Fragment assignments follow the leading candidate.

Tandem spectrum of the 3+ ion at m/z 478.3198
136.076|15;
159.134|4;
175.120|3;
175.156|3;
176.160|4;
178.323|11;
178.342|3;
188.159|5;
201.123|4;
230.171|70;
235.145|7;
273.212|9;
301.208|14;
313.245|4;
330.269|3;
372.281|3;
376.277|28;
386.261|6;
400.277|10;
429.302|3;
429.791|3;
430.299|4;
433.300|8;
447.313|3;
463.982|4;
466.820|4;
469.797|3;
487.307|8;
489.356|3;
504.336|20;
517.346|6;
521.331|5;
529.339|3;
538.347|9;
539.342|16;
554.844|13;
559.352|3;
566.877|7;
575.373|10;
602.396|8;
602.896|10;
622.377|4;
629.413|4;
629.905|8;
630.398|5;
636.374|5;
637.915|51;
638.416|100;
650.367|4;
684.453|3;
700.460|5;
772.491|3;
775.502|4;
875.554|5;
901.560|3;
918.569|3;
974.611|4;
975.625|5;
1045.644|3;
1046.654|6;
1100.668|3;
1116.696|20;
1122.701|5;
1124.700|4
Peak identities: 376.277 = y(1); 504.336 = y(2); 575.373 = y(3); 466.820 = y(4)^2; 517.346 = y(5)^2; 566.877 = y(6)^2; 301.208 = b(1); 400.277 = b(2); 429.791 = b(4)^2; 529.339 = b(6)^2; 487.307 = y(2)-NH3; 273.212 = a(1); 372.281 = a(2); 230.171 = cleaved tag
Best candidate: [TMT6plex]-AVTK[TMT6plex]AQK[TMT6plex]
Assignment confidence: secure, 99%
Modified residues: a TMT 6/10/11-plex tag on the N-terminus, a TMT 6/10/11-plex tag on K4 and a TMT 6/10/11-plex tag on K7
Molecular formula: C56[13C]12H120N13[15N]3O16
Precursor mass error: -0.4 ppm
Matched intensity: 32%
Bond coverage: 6 of 6
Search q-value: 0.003
Observed mass: 1431.938 Da

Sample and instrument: Biological source: Homo sapiens. The sample: material: cultured cells. The peptides come from proteins digested with trypsin. Instrument: Orbitrap Fusion Lumos (fragmentation by HCD).